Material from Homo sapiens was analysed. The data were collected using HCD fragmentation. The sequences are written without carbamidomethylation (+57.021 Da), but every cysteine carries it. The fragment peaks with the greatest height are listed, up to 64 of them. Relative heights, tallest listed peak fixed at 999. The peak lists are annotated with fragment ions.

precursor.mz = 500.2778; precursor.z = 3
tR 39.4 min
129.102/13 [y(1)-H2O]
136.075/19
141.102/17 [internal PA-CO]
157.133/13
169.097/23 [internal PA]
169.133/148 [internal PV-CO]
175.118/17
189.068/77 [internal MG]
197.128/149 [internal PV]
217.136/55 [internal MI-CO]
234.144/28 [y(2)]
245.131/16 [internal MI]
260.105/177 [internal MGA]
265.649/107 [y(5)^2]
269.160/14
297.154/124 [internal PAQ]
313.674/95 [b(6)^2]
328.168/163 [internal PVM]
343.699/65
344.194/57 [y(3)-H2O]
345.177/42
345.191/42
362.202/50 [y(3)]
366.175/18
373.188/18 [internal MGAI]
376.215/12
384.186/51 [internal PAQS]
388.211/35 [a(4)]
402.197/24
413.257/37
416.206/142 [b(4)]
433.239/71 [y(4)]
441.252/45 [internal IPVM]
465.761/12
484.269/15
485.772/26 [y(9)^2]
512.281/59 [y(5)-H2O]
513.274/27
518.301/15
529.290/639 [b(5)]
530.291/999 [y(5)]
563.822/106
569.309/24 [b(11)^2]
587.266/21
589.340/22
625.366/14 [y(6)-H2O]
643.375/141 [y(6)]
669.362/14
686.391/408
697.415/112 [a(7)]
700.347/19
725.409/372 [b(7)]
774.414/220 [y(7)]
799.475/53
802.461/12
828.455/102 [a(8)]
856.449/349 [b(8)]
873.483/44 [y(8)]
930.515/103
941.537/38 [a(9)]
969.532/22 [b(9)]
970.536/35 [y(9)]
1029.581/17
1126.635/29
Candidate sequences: {"RMGAIPVMIPAQSK": "99%"}
Modified residues: none
Chemical formula: C65H115N19O17S2
Calculated mass: 1497.8160 Da
Precursor error: -2.9 ppm
Explained intensity: 80%
Cleavages seen: 9 of 13
Species: Homo sapiens
Precursor neutral mass: 1497.812 Da
Order not shown by the fragments: R1-A4, S13-K14